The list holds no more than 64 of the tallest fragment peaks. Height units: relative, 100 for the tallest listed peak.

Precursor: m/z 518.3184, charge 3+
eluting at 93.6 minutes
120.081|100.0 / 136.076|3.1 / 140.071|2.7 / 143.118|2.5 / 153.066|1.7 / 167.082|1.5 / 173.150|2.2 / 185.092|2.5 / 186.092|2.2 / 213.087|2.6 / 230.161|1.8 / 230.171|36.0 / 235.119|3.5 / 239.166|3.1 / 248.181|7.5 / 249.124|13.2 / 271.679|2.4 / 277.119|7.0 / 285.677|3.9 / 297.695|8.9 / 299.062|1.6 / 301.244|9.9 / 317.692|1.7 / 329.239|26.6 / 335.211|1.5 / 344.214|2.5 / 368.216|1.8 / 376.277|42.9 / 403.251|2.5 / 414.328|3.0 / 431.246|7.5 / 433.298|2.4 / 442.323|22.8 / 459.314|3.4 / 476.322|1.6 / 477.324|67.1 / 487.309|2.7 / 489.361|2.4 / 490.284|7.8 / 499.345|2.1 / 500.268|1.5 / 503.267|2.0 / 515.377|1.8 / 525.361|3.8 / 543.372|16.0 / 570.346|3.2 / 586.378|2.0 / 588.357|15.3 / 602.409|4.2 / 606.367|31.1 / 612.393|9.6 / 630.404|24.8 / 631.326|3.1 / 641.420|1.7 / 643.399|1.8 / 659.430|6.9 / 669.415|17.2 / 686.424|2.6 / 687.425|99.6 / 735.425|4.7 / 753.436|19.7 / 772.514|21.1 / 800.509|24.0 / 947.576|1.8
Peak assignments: imm(F) (120.081) | y(2)-H2O²⁺ (230.161) | intact tag (230.171) | y(2)²⁺ (239.166) | internal FE-CO (249.124) | internal FE (277.119) | a(1) (301.244) | b(1) (329.239) | y(4)-H2O²⁺ (368.216) | y(1) (376.277) | a(2) (414.328) | b(2) (442.323) | y(2)-H2O (459.314) | y(2) (477.324) | a(3) (515.377) | b(3)-H2O (525.361) | b(3) (543.372) | y(3)-H2O (588.357) | a(4) (602.409) | y(3) (606.367) | b(4)-H2O (612.393) | b(4) (630.404) | a(5) (659.430) | b(5)-H2O (669.415) | b(5) (687.425) | y(4)-H2O (735.425) | y(4) (753.436) | a(6) (772.514) | b(6) (800.509) | b(7) (947.576)
Peptide: [+229.1629]-VLTSGIFETK[+229.1629] (99%)
Elemental formula: C66[13C]8H123N13[15N]2O20
Mass error: +3.6 ppm
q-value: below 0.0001
Precursor neutral mass: 1551.933 Da
Order not fixed by the main ion series: none

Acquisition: Material from Mus musculus was analysed. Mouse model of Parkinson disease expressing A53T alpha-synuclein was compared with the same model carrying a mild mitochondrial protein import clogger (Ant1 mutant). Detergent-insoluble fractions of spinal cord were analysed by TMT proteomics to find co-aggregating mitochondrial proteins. Sample details: material: spinal cord, Triton X-100 insoluble fraction; extract: 0.5% Triton X-100 insoluble fraction. Digestion was done with trypsin. The mass spectrometer used for acquisition was Orbitrap Fusion Lumos.